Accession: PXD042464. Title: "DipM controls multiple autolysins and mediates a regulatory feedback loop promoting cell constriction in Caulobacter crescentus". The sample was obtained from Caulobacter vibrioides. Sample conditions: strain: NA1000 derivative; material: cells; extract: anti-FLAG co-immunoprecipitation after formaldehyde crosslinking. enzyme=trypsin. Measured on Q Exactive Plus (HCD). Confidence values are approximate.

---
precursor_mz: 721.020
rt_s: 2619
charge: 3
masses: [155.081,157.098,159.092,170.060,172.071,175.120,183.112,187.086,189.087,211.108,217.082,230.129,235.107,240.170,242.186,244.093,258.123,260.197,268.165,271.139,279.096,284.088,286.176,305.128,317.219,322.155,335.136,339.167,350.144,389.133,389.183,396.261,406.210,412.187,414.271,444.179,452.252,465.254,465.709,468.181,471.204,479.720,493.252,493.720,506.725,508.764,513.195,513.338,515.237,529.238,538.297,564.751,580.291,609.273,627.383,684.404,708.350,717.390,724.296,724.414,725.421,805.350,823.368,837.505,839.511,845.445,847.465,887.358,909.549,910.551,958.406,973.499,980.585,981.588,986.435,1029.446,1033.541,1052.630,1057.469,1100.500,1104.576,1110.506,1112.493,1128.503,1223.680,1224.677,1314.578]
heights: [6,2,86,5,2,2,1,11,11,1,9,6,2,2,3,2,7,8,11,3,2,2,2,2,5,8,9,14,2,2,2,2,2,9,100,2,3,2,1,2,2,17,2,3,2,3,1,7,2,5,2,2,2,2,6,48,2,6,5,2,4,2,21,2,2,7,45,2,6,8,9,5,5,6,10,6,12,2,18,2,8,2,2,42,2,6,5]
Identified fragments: 260.197 y2; 317.219 y3; 414.271 y4; 513.338 y5; 627.383 y6; 684.404 y7; 847.465 y8; 1033.541 y9; 1104.576 y10; 157.098 b2; 493.252 b5; 580.291 b6; 708.350 b7; 823.368 b8; 412.187 b8^2; 986.435 b9; 493.720 b9^2; 1057.469 b10; 529.238 b10^2; 1128.503 b11; 564.751 b11^2; 1314.578 b12; 242.186 y2-H2O; 396.261 y4-H2O; 508.764 y9-NH3^2; 339.167 b4-NH3; 805.350 b8-H2O; 1110.506 b11-H2O; 465.254 a5; 155.081 int. PG; 172.071 int. GN; 230.129 int. AW-CO; 235.107 int. YA; 244.093 int. QD; 258.123 int. AW; 268.165 int. PGL; 271.139 int. GNV; 279.096 int. DY; 335.136 int. YGN; 468.181 int. HSQD; 159.092 Imm-W
Leading candidate: VGAQHSQDYAAWYGNVPGLK
P(correct): 0.99
Mods: none | Molecular formula: C98H141N27O29 | Calculated mass: 2160.0389 Da | Explained intensity: 74% | Bonds covered: 15 of 19 | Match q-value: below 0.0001 | Source protein: Pyruvate dehydrogenase E1 component subunit beta (CCNA_01800, A0A0H3C950) | Location: 249-268 | Species: Caulobacter vibrioides | Observed mass: 2160.038 Da